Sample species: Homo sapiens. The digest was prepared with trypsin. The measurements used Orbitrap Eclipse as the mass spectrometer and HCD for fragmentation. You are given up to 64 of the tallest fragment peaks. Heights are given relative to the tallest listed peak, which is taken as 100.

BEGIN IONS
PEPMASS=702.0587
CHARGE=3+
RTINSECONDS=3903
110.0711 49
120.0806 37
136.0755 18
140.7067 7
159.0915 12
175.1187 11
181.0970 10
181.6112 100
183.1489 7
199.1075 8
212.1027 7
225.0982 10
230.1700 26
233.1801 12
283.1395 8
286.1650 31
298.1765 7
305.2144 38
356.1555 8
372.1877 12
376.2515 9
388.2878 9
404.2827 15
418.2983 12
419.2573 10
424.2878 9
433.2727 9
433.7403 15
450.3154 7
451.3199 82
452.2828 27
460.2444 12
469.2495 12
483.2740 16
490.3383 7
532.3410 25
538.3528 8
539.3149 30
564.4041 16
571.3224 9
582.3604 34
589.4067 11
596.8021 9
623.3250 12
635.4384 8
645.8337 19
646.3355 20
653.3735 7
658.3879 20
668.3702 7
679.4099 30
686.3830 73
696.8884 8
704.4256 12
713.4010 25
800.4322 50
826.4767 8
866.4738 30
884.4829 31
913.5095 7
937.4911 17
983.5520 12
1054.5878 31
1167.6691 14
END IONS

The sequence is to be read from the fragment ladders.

The precursor sits at m/z 702.0587 with charge 3+, so the neutral mass is 2103.154 Da.

y ladder, starting at 19.018 for water plus a proton, read from the C-terminus:
y1 451.3199: +432.3021 = K(+304.21)
y2 582.3604: +131.0405 = M
y3 713.4010: +131.0406 = M
y4 800.4322: +87.0312 = S
y5 937.4911: +137.0589 = H
Intact peptide (MH+) less the final y ion: 1166.67 = a gap (residues unknown)

b series read N-terminus first; origin at a proton (1.007):
b1 452.2828: +451.2755 = F with the terminal +304.21
b2 539.3149: +87.0321 = S
b3 686.3830: +147.0681 = F
b5 884.4829: +198.0999 = a mass that would fit P + T
b6 983.5520: +99.0691 = V
b7 1054.5878: +71.0358 = A
b8 1167.6691: +113.0813 = L/I

So far the sequence reads [TMTpro]-FSF[198.0999]VALHSMMK[TMTpro], with masses in place of the unread parts. Mass does not tell L from I, so L stands for either.

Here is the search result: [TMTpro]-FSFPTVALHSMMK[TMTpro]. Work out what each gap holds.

The gap of 198.0999 is PT, calculated 198.100.
Whole peptide: calculated 2103.151 Da, measured 2103.154.

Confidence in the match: confident
Peaks accounted for: 451.3199 = y1, 582.3604 = y2, 713.4010 = y3, 800.4322 = y4, 937.4911 = y5, 469.2495 = y5^2+, 452.2828 = b1, 539.3149 = b2, 686.3830 = b3, 884.4829 = b5, 983.5520 = b6, 1054.5878 = b7, 1167.6691 = b8, 460.2444 = y5-H2O^2+, 668.3702 = b3-H2O, 866.4738 = b5-H2O, 424.2878 = a1, 658.3879 = a3, 181.0970 = internal-PT-H2O, 199.1075 = internal-PT, 225.0982 = internal-HS, 298.1765 = internal-PTV, 110.0711 = imm H, 120.0806 = imm F, 305.2144 = cleaved tag